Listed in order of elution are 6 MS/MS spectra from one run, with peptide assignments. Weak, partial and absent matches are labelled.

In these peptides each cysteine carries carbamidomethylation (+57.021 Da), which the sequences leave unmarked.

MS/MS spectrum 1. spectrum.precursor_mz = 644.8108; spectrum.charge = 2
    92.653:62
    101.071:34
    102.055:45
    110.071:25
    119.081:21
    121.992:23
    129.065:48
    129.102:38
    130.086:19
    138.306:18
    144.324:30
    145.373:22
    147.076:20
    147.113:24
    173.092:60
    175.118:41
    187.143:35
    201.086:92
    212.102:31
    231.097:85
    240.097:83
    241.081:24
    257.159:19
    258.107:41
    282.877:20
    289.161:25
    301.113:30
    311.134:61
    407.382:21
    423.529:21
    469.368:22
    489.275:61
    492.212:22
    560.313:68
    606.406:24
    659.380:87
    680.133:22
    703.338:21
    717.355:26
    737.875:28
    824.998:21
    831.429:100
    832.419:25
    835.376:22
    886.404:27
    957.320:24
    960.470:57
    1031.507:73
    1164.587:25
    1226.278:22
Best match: none found

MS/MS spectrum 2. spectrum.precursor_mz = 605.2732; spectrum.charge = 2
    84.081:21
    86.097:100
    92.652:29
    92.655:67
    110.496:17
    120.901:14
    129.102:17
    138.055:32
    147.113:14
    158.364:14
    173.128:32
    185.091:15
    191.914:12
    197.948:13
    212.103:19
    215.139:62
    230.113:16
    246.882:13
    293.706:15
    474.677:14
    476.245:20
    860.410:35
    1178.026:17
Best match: no reliable match

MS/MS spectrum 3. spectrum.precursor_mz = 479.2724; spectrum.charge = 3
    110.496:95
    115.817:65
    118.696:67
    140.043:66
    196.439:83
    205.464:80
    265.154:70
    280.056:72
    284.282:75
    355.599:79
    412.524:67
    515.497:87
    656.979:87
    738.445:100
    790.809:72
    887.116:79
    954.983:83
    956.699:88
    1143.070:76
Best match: no confident match

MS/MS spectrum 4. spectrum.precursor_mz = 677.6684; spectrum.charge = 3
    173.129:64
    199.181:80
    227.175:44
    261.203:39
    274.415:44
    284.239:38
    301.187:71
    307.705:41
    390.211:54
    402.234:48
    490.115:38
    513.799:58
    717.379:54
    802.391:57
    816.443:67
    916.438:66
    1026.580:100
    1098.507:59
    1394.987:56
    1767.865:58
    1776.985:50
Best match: unidentified

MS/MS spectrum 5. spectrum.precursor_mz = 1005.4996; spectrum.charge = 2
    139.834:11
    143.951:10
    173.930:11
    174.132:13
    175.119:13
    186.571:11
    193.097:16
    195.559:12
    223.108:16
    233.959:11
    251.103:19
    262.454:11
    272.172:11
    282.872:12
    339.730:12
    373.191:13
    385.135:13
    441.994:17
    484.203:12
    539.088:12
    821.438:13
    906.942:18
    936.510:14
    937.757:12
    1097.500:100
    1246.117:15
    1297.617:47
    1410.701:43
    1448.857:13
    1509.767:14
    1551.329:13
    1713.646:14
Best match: not identified

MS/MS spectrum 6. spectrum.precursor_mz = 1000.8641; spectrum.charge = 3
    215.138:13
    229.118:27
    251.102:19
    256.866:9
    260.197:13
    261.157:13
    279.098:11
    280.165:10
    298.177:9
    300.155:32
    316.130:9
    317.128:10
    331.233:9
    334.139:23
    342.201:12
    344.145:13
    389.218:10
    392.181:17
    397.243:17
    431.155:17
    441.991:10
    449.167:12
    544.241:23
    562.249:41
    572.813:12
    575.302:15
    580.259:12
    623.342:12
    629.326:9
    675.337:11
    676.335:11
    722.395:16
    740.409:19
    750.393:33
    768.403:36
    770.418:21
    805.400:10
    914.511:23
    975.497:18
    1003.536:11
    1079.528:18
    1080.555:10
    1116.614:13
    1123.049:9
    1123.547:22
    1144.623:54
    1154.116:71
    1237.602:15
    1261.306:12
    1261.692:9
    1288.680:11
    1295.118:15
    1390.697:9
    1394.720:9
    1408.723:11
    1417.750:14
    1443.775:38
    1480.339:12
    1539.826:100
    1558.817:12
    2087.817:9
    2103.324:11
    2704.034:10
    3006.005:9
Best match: unidentified

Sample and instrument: Source species: Sparus aurata. Conditions of this sample: material: skin mucus; treatment: hypoxia. Proteins were proteolysed with trypsin. These spectra were measured on Q Exactive.